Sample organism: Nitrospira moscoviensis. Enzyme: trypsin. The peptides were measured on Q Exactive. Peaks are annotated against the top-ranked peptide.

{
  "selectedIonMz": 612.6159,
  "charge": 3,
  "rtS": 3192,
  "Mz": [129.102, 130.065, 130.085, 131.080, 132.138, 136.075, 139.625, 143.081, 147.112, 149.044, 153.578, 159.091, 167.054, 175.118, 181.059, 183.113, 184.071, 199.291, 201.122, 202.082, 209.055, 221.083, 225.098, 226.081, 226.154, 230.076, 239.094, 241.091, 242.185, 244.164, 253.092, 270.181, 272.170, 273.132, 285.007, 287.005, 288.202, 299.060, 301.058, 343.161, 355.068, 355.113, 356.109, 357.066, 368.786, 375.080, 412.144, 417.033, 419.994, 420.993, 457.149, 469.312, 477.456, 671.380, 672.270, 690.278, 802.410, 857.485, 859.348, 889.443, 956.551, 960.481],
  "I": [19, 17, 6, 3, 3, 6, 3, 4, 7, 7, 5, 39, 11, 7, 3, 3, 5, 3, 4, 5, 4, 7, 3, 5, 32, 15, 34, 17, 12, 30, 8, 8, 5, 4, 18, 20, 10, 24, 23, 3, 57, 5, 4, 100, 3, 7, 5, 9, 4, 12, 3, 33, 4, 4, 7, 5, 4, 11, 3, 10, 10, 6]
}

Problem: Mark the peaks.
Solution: y1 +K at 147.11, y2 +P at 244.16, y4 +PK at 469.31, y7 +MSD at 802.41, y8 +S at 889.44, y9 +A at 960.48, b6 at 690.28, y1-H2O at 129.10, y1-NH3 at 130.09, y2-H2O at 226.15, b2-H2O at 225.10, b2-NH3 at 226.08, b4-NH3 at 412.14, b6-H2O at 672.27, imm. W at 159.09

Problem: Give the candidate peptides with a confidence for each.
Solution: QNEGFNWASMSDPKPK (99%)